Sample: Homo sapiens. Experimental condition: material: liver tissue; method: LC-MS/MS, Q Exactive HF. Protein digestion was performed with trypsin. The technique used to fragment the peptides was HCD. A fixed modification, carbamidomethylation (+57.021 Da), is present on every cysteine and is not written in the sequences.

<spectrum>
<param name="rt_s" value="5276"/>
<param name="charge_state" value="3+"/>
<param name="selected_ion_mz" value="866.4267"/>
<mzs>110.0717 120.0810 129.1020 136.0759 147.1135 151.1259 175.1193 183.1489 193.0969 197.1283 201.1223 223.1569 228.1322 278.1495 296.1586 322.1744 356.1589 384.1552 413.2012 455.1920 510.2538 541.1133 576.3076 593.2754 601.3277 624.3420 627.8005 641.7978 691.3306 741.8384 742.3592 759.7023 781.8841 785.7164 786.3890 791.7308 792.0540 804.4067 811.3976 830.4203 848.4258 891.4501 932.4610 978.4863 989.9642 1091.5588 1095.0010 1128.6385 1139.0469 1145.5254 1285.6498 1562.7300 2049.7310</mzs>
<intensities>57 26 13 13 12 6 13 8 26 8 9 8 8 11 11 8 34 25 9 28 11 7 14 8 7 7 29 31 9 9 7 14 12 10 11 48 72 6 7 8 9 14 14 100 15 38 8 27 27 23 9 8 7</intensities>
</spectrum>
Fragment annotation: 175.1193 = y1, 576.3076 = y5, 691.3306 = y6, 804.4067 = y7, 891.4501 = y8, 978.4863 = y9, 1091.5588 = y10, 1285.6498 = y12, 1562.7300 = y15, 781.8841 = y15^2, 932.4610 = y18^2, 989.9642 = y19^2, 322.1744 = b3, 601.3277 = b6-H2O, 197.1283 = a2, 228.1322 = int(LGG), 278.1495 = int(PPT-H2O), 296.1586 = int(PPT), 413.2012 = int(PTVD), 510.2538 = int(PPTVD), 110.0717 = imm H, 136.0759 = imm Y
Peptide call: [Gln->pyro-Glu]-QIPPTVDGMLGGYGHISSIDINSSR
Match confidence: firm
Mods: cyclisation to pyroglutamate on the N-terminus
Chemical formula: C112H177N31O38S
Calculated mass: 2596.2592 Da
Precursor mass error: -0.3 ppm
Explained intensity: 41%
Bonds covered: 12 of 24
Precursor neutral mass: 2596.258 Da